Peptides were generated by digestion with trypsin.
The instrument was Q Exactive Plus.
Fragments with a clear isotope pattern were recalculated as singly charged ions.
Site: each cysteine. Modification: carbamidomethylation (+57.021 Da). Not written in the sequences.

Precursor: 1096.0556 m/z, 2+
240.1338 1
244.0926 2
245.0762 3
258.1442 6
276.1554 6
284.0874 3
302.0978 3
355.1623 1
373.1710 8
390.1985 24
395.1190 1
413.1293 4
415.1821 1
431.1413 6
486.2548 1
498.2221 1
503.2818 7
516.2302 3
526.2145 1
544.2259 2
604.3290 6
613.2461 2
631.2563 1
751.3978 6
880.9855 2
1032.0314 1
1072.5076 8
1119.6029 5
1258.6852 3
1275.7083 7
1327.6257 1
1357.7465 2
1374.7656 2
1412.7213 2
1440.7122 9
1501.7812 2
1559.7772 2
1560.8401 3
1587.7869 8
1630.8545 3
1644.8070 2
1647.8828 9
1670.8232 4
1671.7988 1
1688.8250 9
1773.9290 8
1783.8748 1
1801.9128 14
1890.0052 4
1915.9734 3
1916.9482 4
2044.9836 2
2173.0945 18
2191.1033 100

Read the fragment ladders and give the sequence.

For precursor m/z 1096.0556 and charge 2+: neutral mass 2190.097 Da.

y-ion series, C-terminus onward, starting at 19.018 (water plus a proton):
y2 276.1554: +257.1376 = a gap that fits E + K, or R + T (order open)
y3 390.1985: +114.0431 = N
y4 503.2818: +113.0833 = L/I
y5 604.3290: +101.0472 = T
y6 751.3978: +147.0688 = F
y ion 1119.6029: +368.2051 = a gap that this step does not resolve
y ion 1275.7083: +156.1054 = R
y ion 1374.7656: +99.0573 = V
y ion 1560.8401: +186.0745 = W
y ion 1647.8828: +87.0427 = S
y ion 1890.0052: +242.1224 = a gap that fits E + L/I, or K + N (order open)
From the last y ion to the intact peptide (MH+): 301.10 = a gap that fits D + W (order open)

Stepping through the b ions from the N-terminus, beginning from a proton (1.007):
b ion 302.0978: +301.0905 = a gap that fits D + W (order open)
b ion 431.1413: +129.0435 = E
b ion 544.2259: +113.0846 = L/I
b ion 631.2563: +87.0304 = S
b ion 1072.5076: +441.2513 = a gap that this step does not resolve
b ion 1327.6257: +255.1181 = a gap that this step does not resolve
b ion 1440.7122: +113.0865 = L/I
b ion 1587.7869: +147.0747 = F
b ion 1688.8250: +101.0381 = T
b ion 1801.9128: +113.0878 = L/I
b ion 2044.9836: +243.0708 = a gap that fits D + Q, or E + N (order open)
From the end of the b ladder to the whole peptide (MH+, less water): 128.11 = K

b 2044.9836 plus y 276.1554 differs from the neutral mass plus two protons by 129.03 = E

So far the sequence reads [gap 301.0905]ELSWVR[gap 255.1181]LFTLNEK, with masses in place of the unread parts. L is written for L/I.

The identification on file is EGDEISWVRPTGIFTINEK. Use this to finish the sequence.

301.0905 Da is EGD, whose residues add up to 301.091.
255.1181 Da is PTG, whose residues add up to 255.122.
Total: 2190.096 Da calculated, 2190.097 Da from the precursor.

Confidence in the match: 99%
Annotated peaks: 244.0926 NE internal, 245.0762 DE internal, 258.1442 y2-H2O, 276.1554 y2, 284.0874 b3-H2O, 302.0978 b3, 373.1710 y3-NH3, 390.1985 y3, 413.1293 b4-H2O, 415.1821 GDEI internal, 431.1413 b4, 486.2548 y4-NH3, 503.2818 y4, 516.2302 a5, 526.2145 b5-H2O, 544.2259 b5, 604.3290 y5, 613.2461 b6-H2O, 631.2563 b6, 751.3978 y6, 880.9855 y15^2+, 1072.5076 b9, 1119.6029 y10, 1258.6852 y11-NH3, 1275.7083 y11, 1327.6257 b12, 1357.7465 y12-NH3, 1374.7656 y12, 1412.7213 a13, 1440.7122 b13, 1559.7772 a14, 1560.8401 y13, 1587.7869 b14, 1630.8545 y14-NH3, 1647.8828 y14, 1670.8232 b15-H2O, 1671.7988 b15-NH3, 1688.8250 b15, 1801.9128 b16, 1890.0052 y16, 2044.9836 b18, 2191.1033 prec